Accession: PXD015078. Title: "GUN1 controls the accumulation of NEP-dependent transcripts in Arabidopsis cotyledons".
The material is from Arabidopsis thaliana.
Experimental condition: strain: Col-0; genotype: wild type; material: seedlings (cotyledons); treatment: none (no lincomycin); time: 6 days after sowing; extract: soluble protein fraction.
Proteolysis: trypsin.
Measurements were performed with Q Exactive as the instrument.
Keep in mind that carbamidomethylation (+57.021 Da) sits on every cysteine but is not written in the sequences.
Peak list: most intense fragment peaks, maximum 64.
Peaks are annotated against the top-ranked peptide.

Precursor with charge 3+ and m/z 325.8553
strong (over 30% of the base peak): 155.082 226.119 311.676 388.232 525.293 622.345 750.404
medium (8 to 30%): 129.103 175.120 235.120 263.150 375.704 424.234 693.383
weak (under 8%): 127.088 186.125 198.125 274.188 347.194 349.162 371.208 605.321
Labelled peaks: 127.088 [int(PG-CO)], 155.082 [int(PG)], 175.120 [y1+], 226.119 [int(PGA)], 235.120 [int(PH)], 263.150 [y4++], 274.188 [y2+], 311.676 [y5++], 347.194 [y6++], 349.162 [int(PHN)], 371.208 [y3-NH3+], 375.704 [y7++], 388.232 [y3+], 424.234 [y8++], 525.293 [y4+], 605.321 [y5-NH3+], 622.345 [y5+], 693.383 [y6+], 750.404 [y7+]
Top candidate: KPGAPHNVR (99%)
Mods: none | Formula: C42H70N16O11 | Calculated monoisotopic mass: 974.5410 Da | Error: +3.1 ppm | Intensity explained: 95% | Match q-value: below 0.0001 | Residues whose order the peaks leave open: none